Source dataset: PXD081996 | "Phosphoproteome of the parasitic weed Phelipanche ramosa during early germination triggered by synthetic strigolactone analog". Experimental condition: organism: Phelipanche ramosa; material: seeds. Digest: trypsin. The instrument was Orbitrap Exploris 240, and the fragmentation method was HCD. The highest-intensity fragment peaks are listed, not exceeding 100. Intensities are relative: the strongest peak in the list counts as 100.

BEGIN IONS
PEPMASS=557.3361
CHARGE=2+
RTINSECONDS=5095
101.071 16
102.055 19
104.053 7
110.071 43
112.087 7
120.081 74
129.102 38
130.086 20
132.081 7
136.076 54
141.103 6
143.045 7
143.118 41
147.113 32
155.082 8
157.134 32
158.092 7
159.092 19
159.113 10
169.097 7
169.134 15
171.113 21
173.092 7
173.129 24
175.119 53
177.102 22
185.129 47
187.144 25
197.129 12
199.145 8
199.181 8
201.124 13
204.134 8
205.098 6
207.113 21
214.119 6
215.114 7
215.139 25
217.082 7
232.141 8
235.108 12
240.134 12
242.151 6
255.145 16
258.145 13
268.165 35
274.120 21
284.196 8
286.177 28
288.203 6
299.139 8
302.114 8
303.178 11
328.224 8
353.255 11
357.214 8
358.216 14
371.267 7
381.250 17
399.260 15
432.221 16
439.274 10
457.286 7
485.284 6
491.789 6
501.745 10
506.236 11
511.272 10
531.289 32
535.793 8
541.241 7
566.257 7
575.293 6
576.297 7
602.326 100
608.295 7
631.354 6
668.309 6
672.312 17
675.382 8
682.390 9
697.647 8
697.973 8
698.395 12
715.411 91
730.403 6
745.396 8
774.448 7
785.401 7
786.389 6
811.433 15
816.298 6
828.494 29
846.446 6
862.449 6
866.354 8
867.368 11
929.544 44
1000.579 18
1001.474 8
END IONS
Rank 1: LATLLAVEGAR
Confidence in the match: 0.99
Monoisotopic mass: 1112.6554 Da | Bond coverage: 9 of 10 | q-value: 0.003
Labelled peaks:
- y_1, 175.119
- y_3, 303.178
- y_4, 432.221
- y_5, 531.289
- y_6, 602.326
- y_7, 715.411
- y_8, 828.494
- y_9, 929.544
- y_10, 1000.579
- b_2, 185.129
- b_3, 286.177
- b_4, 399.260
- y_1-NH3, 158.092
- y_10-H2O++, 491.789
- b_3-H2O, 268.165
- b_4-H2O, 381.250
- a_2, 157.134
- a_4, 371.267
- internal LAV, 284.196
- internal TLL, 328.224
- imm(E), 102.055
- imm(R-NH3), 112.087